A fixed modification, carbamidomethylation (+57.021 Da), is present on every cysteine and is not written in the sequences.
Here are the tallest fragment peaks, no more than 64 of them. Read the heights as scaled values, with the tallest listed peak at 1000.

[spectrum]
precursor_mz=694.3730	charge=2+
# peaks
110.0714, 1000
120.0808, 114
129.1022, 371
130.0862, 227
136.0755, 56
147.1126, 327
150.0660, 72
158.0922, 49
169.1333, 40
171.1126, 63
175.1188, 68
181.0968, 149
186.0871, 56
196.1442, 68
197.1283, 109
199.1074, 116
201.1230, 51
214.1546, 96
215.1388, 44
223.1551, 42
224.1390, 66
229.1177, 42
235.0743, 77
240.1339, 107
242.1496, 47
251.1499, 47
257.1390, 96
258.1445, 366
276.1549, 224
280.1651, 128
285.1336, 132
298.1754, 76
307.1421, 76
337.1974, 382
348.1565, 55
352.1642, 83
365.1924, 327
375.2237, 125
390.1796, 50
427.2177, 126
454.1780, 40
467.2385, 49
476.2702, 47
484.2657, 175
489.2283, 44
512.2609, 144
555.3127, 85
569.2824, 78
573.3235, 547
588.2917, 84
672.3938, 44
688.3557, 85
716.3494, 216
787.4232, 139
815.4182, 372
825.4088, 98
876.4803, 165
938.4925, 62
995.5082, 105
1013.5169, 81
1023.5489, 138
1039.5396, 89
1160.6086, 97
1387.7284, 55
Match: GGLHFGFVPTVEK - low, 50% or GGIHFGFVPTVEK - low, 50%
The sequence fits with Ile and with Leu.
Precursor neutral mass: 1386.731 Da
Annotated peaks (best match): [(110.0714, "immonium H"), (573.3235, "y5"), (337.1974, "a4"), (815.4182, "b8"), (129.1022, "y1-H2O"), (258.1445, "y2-H2O"), (147.1126, "y1"), (365.1924, "b4"), (130.0862, "y1-NH3"), (276.1549, "y2"), (716.3494, "b7"), (484.2657, "a5"), (876.4803, "y8"), (181.0968, "int. PT-H2O"), (512.2609, "b5"), (787.4232, "a8"), (1023.5489, "y9"), (285.1336, "int. HF"), (280.1651, "int. VPT-H2O"), (427.2177, "int. PTVE"), (375.2237, "y3"), (199.1074, "int. PT"), (120.0808, "immonium F"), (197.1283, "int. VP"), (995.5082, "b10-H2O"), (1160.6086, "y10"), (257.1390, "int. HF-CO"), (688.3557, "a7"), (555.3127, "y5-H2O"), (352.1642, "int. FGF"), (1013.5169, "b10"), (569.2824, "b6"), (298.1754, "int. VPT"), (171.1126, "int. GL"), (1387.7284, "precursor"), (201.1230, "int. TV"), (476.2702, "y4"), (251.1499, "int. LH"), (672.3938, "y6"), (229.1177, "int. VE"), (223.1551, "int. LH-CO"), (169.1333, "int. VP-CO")]

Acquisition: The study's record names Spodoptera frugiperda and Trichoplusia ni. Sample details: strain: Sf21; material: cells; extract: tryptic peptides, high pH reversed-phase prefractionated; method: MaxQuant Andromeda peak list, HCD FTMS. For digestion, trypsin was used. Fragment peaks have been charge-reduced to 1+ wherever their charge could be determined.